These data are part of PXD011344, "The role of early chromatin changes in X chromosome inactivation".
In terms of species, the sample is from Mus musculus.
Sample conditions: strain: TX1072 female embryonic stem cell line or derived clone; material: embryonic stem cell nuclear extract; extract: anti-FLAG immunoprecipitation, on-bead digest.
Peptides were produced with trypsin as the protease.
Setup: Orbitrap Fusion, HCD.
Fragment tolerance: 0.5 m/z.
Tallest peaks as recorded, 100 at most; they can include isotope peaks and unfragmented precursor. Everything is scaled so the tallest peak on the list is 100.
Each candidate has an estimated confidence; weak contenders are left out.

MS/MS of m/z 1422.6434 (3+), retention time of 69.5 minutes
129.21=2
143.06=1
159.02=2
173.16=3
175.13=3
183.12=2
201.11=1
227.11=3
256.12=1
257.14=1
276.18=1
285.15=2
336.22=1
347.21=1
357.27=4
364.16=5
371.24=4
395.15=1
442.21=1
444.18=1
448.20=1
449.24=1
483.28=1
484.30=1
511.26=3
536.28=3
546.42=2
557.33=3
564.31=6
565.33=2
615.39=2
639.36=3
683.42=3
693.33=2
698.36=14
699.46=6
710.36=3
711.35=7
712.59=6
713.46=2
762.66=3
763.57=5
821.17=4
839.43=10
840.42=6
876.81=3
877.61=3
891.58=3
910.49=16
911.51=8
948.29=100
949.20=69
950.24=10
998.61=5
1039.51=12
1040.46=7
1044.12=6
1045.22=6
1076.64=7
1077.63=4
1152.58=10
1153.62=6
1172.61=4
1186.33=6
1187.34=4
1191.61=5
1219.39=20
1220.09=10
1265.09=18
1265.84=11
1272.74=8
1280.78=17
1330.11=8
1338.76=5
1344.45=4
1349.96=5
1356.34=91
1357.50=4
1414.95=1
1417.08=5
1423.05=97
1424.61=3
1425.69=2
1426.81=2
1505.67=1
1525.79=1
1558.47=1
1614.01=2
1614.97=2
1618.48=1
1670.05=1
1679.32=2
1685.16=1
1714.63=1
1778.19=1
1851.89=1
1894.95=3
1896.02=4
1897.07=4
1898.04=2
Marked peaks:
- 175.13: y1 +R
- 698.36: y6
- 910.49: y8 +PD
- 1039.51: y9 +E
- 1152.58: y10 +L
- 1219.39: y23++
- 1280.78: y35+++
- 1356.34: y37+++ +PE
- 201.11: b2 +SL
- 564.31: b5 +PEH
- 711.35: b6 +F
- 840.42: b7 +Q[Deamidated]
- 1272.74: b23++
- 1330.11: b24++ +D
- 693.33: b6-H2O
- 173.16: a2
- 536.28: a5
- 565.33: b5 iso1
- 699.46: y6 iso1
- 1153.62: y10 iso1
Top candidate: SLPEHFQ[Deamidated]AEPYGLEDDTRSLAADDEGGPDLEPDYSTATR
Certainty: 40%
Measured neutral mass: 4264.908 Da